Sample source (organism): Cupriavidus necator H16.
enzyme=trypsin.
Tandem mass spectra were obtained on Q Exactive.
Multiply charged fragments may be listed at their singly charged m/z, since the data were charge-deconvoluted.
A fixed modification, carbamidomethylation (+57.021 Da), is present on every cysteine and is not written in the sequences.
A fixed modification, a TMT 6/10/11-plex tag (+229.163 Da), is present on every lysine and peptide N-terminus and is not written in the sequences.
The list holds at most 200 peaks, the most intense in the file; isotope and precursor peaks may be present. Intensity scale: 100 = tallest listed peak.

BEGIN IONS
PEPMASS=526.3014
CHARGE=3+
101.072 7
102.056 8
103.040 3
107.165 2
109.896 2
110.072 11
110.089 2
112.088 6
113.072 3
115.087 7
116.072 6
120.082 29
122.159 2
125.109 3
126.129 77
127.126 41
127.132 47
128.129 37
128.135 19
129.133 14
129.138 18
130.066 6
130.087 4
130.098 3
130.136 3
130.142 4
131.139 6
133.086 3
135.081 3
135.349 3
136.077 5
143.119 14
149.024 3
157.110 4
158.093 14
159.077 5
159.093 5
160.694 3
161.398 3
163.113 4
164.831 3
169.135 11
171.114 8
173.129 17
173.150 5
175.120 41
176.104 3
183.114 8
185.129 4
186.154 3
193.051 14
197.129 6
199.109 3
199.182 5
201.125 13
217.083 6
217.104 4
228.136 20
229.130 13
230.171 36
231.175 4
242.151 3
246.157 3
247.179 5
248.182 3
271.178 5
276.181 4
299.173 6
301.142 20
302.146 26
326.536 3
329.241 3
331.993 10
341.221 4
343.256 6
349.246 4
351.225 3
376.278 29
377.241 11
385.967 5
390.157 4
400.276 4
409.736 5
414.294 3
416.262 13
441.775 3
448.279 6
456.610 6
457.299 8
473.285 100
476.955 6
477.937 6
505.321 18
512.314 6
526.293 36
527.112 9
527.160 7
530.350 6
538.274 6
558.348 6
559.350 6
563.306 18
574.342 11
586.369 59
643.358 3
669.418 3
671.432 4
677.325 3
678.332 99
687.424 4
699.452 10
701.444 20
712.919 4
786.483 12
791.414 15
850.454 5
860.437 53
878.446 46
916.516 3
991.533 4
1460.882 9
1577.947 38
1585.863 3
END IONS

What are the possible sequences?
FADDLSIIGGLAR, probability 99%

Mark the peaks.
m/z 175.120: y_1
m/z 246.157: y_2
m/z 416.262: y_4
m/z 473.285: y_5
m/z 586.369: y_6
m/z 699.452: y_7
m/z 786.483: y_8
m/z 377.241: b_1
m/z 448.279: b_2
m/z 563.306: b_3
m/z 678.332: b_4
m/z 791.414: b_5
m/z 878.446: b_6
m/z 991.533: b_7
m/z 157.110: y_1-H2O
m/z 158.093: y_1-NH3
m/z 229.130: y_2-NH3
m/z 441.775: y_9-NH3^2
m/z 860.437: b_6-H2O
m/z 349.246: a_1
m/z 850.454: a_6
m/z 143.119: IG-CO internal
m/z 171.114: IG internal
m/z 173.129: LS-CO internal
m/z 183.114: LS-H2O internal
m/z 185.129: LA internal
m/z 201.125: LS internal
m/z 228.136: IGG internal
m/z 242.151: GLA internal
m/z 299.173: GGLA internal
m/z 341.221: IIGG internal
m/z 112.088: R-NH3 immonium
m/z 120.082: F immonium
m/z 230.171: tag ion
m/z 126.129: tag reporter
m/z 127.126: tag reporter
m/z 127.132: tag reporter
m/z 128.129: tag reporter
m/z 128.135: tag reporter
m/z 129.133: tag reporter
m/z 129.138: tag reporter
m/z 130.136: tag reporter
m/z 130.142: tag reporter
m/z 131.139: tag reporter
m/z 231.175: tag ion 13C

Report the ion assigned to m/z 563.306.
At m/z 563.306: b_3, corresponding to the first 3 residues (FAD), charge 1+.